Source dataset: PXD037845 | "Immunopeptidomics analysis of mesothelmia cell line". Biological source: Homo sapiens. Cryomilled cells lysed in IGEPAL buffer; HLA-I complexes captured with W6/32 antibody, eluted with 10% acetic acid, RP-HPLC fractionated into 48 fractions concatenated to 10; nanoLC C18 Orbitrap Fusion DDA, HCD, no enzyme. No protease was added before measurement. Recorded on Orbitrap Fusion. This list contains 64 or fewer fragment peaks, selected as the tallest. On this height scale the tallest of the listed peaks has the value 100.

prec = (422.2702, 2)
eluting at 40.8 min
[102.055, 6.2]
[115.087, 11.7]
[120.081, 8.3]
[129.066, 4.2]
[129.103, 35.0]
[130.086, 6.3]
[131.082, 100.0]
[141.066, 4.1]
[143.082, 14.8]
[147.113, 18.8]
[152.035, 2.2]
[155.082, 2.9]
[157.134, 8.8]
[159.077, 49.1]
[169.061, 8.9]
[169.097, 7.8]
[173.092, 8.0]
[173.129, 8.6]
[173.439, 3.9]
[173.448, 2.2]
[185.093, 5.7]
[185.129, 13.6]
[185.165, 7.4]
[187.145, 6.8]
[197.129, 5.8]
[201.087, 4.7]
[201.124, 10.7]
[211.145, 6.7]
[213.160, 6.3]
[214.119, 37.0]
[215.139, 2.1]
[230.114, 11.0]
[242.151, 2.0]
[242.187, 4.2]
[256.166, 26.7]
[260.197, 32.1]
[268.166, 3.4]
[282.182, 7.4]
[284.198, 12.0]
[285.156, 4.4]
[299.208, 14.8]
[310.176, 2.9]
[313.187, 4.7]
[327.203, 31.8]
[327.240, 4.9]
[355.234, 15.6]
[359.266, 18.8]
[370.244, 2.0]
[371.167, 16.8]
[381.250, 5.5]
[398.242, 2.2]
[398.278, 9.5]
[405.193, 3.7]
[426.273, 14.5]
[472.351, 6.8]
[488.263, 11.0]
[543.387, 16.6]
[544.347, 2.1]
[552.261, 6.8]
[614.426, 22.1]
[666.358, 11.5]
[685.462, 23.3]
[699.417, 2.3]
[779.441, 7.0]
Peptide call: SAAAALVLK (0.99)
Elemental formula: C38H70N10O11
Error: +3.9 ppm
Intensity explained: 61%
Cleavages seen: 7 of 8
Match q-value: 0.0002
From protein: Talin-1 (TLN1, Q9Y490)
Location: 677-685
Protein's organism: Homo sapiens
Stretches of unproven order: S1-A2
Ions assigned:
* 131.082 = a2
* 159.077 = b2
* 214.119 = int AAA
* 129.103 = y1-H2O
* 260.197 = y2
* 327.203 = int AAAL
* 256.166 = int AAL
* 685.462 = y7
* 614.426 = y6
* 147.113 = y1
* 359.266 = y3
* 543.387 = y5
* 355.234 = int AALV
* 284.198 = int ALV
* 230.114 = b3
* 472.351 = y4
* 130.086 = y1-NH3
* 285.156 = int AAAA
* 242.187 = y2-H2O
* 141.066 = b2-H2O
* 370.244 = y8-NH3++